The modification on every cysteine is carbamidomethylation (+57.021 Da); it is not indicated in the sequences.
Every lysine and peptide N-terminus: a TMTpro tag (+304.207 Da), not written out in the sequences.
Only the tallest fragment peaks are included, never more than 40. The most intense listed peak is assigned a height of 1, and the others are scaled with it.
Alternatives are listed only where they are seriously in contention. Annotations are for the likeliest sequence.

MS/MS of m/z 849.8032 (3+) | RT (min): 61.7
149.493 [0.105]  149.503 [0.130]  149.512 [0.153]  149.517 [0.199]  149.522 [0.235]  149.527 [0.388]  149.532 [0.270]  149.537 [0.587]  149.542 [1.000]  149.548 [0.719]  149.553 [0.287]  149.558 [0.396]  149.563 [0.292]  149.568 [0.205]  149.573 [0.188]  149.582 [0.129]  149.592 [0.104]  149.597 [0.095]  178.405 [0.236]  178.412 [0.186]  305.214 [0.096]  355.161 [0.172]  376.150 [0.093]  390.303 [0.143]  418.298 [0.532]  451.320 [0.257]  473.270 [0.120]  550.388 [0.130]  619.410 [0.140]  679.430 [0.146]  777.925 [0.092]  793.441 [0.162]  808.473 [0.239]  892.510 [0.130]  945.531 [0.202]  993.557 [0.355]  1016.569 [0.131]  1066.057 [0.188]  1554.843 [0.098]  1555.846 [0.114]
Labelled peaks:
m/z 451.320: y1 +K
m/z 550.388: y2 +V
m/z 679.430: y3 +E
m/z 808.473: y4 +E
m/z 945.531: y5 +H
m/z 473.270: y5²⁺
m/z 1016.569: y6 +A
m/z 1554.843: y11
m/z 777.925: y11²⁺
m/z 418.298: b1 +L
m/z 793.441: b4 +PYD
m/z 892.510: b5 +V
m/z 993.557: b6 +T
m/z 390.303: a1
m/z 355.161: PEQ internal
m/z 376.150: PYD internal
m/z 305.214: cleaved tag
m/z 1555.846: y11 iso1
Peptide call: LPYDVTPEQALAHEEVK, confident, 99%
Monoisotopic mass: 2546.3877 Da
Mass error: +0.0 ppm
Intensity explained: 34%
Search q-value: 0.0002
Protein: Ras GTPase-activating-like protein IQGAP1 (IQGAP1, P46940)
Location: 1112-1128
Organism: Homo sapiens
Observed mass: 2546.388 Da
Residues whose order the peaks leave open: P2-D4, P7-L11

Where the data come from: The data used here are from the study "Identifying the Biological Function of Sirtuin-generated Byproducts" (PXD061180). Taxon: Homo sapiens. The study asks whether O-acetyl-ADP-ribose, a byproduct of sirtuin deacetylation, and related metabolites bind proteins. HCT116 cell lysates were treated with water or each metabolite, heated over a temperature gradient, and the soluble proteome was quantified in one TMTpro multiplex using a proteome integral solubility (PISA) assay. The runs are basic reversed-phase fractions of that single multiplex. Recorded for this sample: strain: HCT116; material: cell lysate; extract: soluble fraction after 48-58 °C heat gradient; multiplexed treatments: water control, O-acetyl-ADP-ribose, ADP-ribose, nicotinamide, NAD, AMP (1 mM each). Proteolytic enzyme: trypsin. Fragmentation by HCD; spectra measured on Orbitrap Fusion Lumos.